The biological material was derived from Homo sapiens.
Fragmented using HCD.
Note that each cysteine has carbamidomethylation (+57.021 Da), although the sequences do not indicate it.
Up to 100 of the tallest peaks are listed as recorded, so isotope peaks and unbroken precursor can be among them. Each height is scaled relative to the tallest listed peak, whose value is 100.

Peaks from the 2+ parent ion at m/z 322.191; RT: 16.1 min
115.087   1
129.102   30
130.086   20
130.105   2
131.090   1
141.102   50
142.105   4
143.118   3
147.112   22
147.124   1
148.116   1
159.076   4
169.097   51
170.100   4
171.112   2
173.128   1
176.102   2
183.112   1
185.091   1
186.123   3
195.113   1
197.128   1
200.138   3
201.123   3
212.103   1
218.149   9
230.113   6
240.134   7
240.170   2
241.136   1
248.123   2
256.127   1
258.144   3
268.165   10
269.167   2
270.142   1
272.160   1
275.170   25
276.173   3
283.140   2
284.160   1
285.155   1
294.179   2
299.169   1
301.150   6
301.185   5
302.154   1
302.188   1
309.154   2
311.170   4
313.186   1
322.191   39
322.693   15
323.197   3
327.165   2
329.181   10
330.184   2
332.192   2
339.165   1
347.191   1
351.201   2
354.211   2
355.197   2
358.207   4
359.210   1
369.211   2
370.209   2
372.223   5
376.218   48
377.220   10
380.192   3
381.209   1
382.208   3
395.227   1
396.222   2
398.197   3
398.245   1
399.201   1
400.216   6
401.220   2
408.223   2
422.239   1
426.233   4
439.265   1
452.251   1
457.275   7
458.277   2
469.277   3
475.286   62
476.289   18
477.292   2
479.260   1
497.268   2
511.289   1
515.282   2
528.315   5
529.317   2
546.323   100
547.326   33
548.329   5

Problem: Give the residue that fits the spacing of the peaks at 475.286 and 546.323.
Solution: The gap amounts to 71.037; the matching residue is alanine (A) at residue mass 71.037.

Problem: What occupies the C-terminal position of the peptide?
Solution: Lysine, K.

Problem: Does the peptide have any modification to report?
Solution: Modifications to report: none.

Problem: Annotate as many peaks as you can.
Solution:
129.102: y1-H2O
130.086: y1-NH3
130.105: y1-H2O M+1
131.090: y1-NH3 M+1
141.102: a2
142.105: a2 M+1
143.118: int. AV-CO
147.112: y1
148.116: y1 M+1
159.076: int. TG
169.097: b2
170.100: b2 M+1
171.112: int. AV
200.138: y2-H2O
201.123: y2-NH3
212.103: int. TGA-H2O
218.149: y2
230.113: int. TGA
240.170: a3
258.144: y3-NH3
268.165: b3
269.167: b3 M+1
272.160: int. AVT
275.170: y3
276.173: y3 M+1
313.186: prec-H2O++
322.191: prec++
322.693: prec++ M+1
323.197: prec++ M+2
329.181: int. AVTG
330.184: int. AVTG M+1
351.201: b4-H2O
358.207: y4-H2O
359.210: y4-H2O M+1
369.211: b4
376.218: y4
377.220: y4 M+1
408.223: b5-H2O
426.233: b5
457.275: y5-H2O
458.277: y5-H2O M+1
469.277: a6
475.286: y5
476.289: y5 M+1
477.292: y5 M+2
479.260: b6-H2O
497.268: b6
528.315: y6-H2O
529.317: y6-H2O M+1
546.323: y6
547.326: y6 M+1
548.329: y6 M+2

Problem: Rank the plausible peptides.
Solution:
  PAVTGAK (very high, 99%)

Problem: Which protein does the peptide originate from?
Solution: Ras-related protein Rab-3A (RAB3A, P20336), residues 196 to 202.

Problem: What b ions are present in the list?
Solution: b2, b3, b4, b5 and b6.

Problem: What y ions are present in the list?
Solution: y1, y2, y3, y4, y5 and y6.

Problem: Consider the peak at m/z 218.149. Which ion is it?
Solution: The peak at m/z 218.149 belongs to y2, i.e. the last 2 residues (AK), charge 1+.